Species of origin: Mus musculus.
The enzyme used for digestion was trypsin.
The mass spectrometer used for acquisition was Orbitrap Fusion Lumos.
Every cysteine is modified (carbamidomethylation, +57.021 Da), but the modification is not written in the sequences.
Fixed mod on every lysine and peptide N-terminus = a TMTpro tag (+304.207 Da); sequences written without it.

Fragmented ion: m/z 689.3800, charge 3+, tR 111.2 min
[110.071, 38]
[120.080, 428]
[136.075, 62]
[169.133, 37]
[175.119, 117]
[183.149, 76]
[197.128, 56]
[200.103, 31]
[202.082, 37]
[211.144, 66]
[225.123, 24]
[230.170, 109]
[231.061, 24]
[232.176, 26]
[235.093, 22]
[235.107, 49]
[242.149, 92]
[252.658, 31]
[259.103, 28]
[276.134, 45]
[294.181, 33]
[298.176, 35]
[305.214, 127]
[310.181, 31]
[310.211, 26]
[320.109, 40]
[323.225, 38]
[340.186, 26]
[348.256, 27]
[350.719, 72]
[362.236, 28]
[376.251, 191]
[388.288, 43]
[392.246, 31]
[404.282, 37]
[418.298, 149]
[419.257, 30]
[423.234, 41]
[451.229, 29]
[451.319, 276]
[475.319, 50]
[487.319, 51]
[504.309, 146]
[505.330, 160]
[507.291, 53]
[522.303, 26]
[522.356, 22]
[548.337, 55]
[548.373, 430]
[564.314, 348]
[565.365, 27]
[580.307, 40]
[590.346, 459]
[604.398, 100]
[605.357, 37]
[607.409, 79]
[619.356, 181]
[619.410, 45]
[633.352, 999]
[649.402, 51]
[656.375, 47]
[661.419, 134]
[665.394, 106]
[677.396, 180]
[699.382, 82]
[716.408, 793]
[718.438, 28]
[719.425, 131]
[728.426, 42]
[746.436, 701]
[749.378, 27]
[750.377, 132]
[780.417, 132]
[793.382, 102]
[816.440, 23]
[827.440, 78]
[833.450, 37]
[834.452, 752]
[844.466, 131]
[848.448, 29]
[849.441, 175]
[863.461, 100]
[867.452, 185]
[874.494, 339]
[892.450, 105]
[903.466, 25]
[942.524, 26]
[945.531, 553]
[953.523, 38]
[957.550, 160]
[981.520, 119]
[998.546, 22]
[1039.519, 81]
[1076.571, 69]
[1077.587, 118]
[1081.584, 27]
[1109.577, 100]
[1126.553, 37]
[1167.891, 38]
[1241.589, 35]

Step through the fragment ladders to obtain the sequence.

With m/z 689.3800 and charge 3+, the precursor has a neutral mass of 2065.118 Da.

y-ion series, C-terminus onward, starting at 19.018 (water plus a proton):
y1 175.119: +156.101 = R
y3 423.234: +248.115 = a gap that could be F + T
y4 522.303: +99.069 = V
y5 619.356: +97.053 = P
y6 716.408: +97.052 = P
y7 844.466: +128.058 = Q
y8 957.550: +113.084 = L/I
Going from the last y ion to the whole peptide (MH+): 1108.58 = residues left unassigned

In the b series, reading runs from the N-terminus and begins at a proton (1.007):
b1 418.298: +417.291 = L/I with the terminal +304.21
b2 505.330: +87.032 = S
b3 604.398: +99.068 = V
b4 719.425: +115.027 = D
b5 834.452: +115.027 = D
b6 981.520: +147.068 = F
b7 1109.577: +128.057 = Q

These steps get as far as LSVDDFQLQPPV[248.115 Da]R, leaving the gaps open. I and L are not distinguished.

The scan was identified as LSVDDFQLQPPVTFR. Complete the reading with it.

248.115 = TF (calculated 248.116)
The peptide's calculated mass is 2065.117 Da.

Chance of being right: 0.99
Peaks accounted for:
ion	m/z
y6	716.408
b5	834.452
imm(F)	120.080
y5	619.356
b2	505.330
y8	957.550
b1	418.298
b4	719.425
y7	844.466
cleaved tag	305.214
b6	981.520
y1	175.119
b3	604.398
b7	1109.577
y6-NH3	699.382
y7-NH3	827.440
b2-H2O	487.319
y3	423.234
a6	953.523
internal PVT	298.176
internal PPV	294.181
y5++	310.181
a7	1081.584
y4	522.303
b5-H2O	816.440